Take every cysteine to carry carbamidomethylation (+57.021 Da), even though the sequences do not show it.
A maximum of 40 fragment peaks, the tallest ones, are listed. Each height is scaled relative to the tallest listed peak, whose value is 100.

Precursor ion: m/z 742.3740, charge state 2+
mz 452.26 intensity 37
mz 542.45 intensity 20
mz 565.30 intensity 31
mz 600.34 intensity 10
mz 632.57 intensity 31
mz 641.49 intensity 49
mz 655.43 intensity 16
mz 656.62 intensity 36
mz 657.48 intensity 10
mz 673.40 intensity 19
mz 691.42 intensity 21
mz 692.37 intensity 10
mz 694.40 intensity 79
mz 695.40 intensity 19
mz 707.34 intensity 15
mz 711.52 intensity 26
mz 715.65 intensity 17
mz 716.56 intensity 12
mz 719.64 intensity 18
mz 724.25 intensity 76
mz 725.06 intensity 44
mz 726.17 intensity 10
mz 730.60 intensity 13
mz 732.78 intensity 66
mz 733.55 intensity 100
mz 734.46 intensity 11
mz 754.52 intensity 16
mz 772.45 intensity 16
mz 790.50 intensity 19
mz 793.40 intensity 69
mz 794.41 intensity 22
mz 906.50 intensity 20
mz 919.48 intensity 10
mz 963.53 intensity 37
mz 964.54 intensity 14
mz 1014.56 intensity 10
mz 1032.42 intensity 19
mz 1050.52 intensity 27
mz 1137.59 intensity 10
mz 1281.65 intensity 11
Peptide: TTSGSSGLVEINYR - 99%
Modified residues: none
Elemental formula: C62H102N18O24
Monoisotopic mass: 1482.7314 Da
Assigned peaks:
mz 452.26 intensity 37 "y(3)"
mz 542.45 intensity 20 "?"
mz 565.30 intensity 31 "y(4)"
mz 600.34 intensity 10 "?"
mz 632.57 intensity 31 "?"
mz 641.49 intensity 49 "y(12)²⁺"
mz 655.43 intensity 16 "?"
mz 656.62 intensity 36 "?"
mz 657.48 intensity 10 "?"
mz 673.40 intensity 19 "b(8)-H2O"
mz 691.42 intensity 21 "b(8)"
mz 692.37 intensity 10 "b(8)+i"
mz 694.40 intensity 79 "y(5)"
mz 695.40 intensity 19 "y(5)+i"
mz 707.34 intensity 15 "?"
mz 711.52 intensity 26 "?"
mz 715.65 intensity 17 "?"
mz 716.56 intensity 12 "?"
mz 719.64 intensity 18 "?"
mz 724.25 intensity 76 "?"
mz 725.06 intensity 44 "?"
mz 726.17 intensity 10 "?"
mz 730.60 intensity 13 "?"
mz 732.78 intensity 66 "?"
mz 733.55 intensity 100 "p-H2O²⁺"
mz 734.46 intensity 11 "?"
mz 754.52 intensity 16 "?"
mz 772.45 intensity 16 "b(9)-H2O"
mz 790.50 intensity 19 "b(9)"
mz 793.40 intensity 69 "y(6)"
mz 794.41 intensity 22 "y(6)+i"
mz 906.50 intensity 20 "y(7)"
mz 919.48 intensity 10 "b(10)"
mz 963.53 intensity 37 "y(8)"
mz 964.54 intensity 14 "y(8)+i"
mz 1014.56 intensity 10 "b(11)-H2O"
mz 1032.42 intensity 19 "b(11)"
mz 1050.52 intensity 27 "y(9)"
mz 1137.59 intensity 10 "y(10)"
mz 1281.65 intensity 11 "y(12)"

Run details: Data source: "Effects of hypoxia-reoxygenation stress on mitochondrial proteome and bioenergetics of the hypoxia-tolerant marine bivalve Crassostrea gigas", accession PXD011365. The biological source of the sample is Magallana gigas. Conditions of this sample: material: gill mitochondria; extract: phosphoprotein-enriched mitochondrial proteins. The sample was digested using trypsin. Fragment masses are of low resolution, good to about 0.5 m/z.